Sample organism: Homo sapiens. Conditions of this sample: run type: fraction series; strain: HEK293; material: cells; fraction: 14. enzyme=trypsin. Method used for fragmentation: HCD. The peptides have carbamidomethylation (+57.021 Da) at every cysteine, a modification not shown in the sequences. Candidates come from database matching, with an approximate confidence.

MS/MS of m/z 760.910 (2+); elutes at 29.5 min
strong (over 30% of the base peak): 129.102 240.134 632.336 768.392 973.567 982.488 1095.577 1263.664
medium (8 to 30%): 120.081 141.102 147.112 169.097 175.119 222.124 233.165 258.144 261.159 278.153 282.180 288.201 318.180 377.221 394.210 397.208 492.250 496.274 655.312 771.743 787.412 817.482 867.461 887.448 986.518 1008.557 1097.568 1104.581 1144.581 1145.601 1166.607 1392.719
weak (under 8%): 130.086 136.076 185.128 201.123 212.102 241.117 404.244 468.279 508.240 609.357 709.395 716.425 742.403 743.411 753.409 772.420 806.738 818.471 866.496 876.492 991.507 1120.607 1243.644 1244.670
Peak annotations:
ion	m/z
y1 +K	147.112
y2 +M	278.153
y3 +V	377.221
y4 +D	492.250
y5 +Y	655.312
y6 +L	768.392
y7 +V	867.461
y8 +D	982.488
y9 +L	1095.577
y10 +A	1166.607
y11 +P	1263.664
y11++	632.336
y12 +Q(+0.98)	1392.719
b2 +KQ(+0.98)	258.144
b7	753.409
b8 +L	866.496
b10 +YD	1144.581
b11 +V	1243.644
y1-H2O	129.102
y1-NH3	130.086
b2-H2O	240.134
b2-NH3	241.117
int(PA-CO)	141.102
int(PA)	169.097
int(AL)	185.128
int(PAL)	282.180
int(PALD)	397.208
int(PALDV)	496.274
int(PALDVL)	609.357
imm Y	136.076
Ranked matches:
1. KQ(+0.98)PALDVLYDVMK (prob. 99%)
Modified residues: deamidation on Q2
Molecular formula: C69H113N15O21S
Explained intensity: 65%
Source protein: Eukaryotic translation initiation factor 3 subunit A (EIF3A, Q14152)
Location: 24-36
Species: Homo sapiens